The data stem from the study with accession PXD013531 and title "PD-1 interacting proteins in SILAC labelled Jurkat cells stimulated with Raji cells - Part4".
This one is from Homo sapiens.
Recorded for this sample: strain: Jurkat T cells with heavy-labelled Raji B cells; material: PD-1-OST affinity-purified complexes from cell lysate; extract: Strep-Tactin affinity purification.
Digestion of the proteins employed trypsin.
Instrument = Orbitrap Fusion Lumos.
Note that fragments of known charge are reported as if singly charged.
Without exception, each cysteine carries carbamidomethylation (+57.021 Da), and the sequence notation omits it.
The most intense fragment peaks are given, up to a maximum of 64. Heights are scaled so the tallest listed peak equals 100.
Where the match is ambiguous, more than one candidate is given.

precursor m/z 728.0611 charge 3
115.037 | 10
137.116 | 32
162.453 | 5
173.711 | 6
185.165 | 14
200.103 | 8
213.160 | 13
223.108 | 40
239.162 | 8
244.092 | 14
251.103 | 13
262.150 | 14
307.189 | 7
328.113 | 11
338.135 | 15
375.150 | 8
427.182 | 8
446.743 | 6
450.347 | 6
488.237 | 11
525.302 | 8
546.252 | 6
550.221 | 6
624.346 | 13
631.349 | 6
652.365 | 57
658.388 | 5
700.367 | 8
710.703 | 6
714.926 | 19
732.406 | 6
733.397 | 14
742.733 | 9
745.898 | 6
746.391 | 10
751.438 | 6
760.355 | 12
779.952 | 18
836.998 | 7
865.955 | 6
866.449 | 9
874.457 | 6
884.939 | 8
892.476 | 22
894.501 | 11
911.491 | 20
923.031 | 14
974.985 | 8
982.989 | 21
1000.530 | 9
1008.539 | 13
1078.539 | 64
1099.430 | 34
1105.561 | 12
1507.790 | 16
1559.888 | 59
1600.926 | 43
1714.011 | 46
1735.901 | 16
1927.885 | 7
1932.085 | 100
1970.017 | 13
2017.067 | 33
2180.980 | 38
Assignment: VLPPVPTEGLTPDDVPALADR(+10.01)
Confidence in the match: 70%
Alternatives: none of these (confidence 30%)
Peak identities:
- 185.165: a(2)
- 213.160: b(2)
- 652.365: y(6)
- 751.438: y(7)
- 866.449: y(8)
- 1078.539: y(10)
- 1970.017: y(19)